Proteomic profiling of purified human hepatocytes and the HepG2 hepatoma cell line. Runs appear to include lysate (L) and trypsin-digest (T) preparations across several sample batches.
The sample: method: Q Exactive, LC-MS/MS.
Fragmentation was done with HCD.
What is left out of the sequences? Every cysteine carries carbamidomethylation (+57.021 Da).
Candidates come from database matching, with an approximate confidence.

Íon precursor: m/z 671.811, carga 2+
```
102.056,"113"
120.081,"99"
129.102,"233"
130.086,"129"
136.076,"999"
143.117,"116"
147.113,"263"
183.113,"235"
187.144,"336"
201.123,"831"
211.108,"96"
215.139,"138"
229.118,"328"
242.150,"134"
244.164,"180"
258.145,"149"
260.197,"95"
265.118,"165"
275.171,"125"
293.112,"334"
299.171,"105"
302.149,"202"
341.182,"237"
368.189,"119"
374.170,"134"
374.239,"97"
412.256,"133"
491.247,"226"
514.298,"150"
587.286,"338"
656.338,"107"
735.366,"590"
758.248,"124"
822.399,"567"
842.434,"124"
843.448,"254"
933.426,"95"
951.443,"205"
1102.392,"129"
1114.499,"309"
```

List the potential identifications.
EVYESPFSEQK (confidence 99%)

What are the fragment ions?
{"102.056": "a1", "120.081": "immonium F", "129.102": "y1-H2O", "130.086": "y1-NH3", "136.076": "immonium Y", "147.113": "y1", "201.123": "a2", "211.108": "b2-H2O", "229.118": "b2", "258.145": "y2-NH3", "265.118": "YE-CO internal", "275.171": "y2", "293.112": "YE internal", "368.189": "y6²⁺", "374.170": "b3-H2O", "491.247": "y4", "735.366": "y6", "822.399": "y7", "933.426": "y8-H2O", "951.443": "y8", "1114.499": "y9"}

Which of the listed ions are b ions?
b2.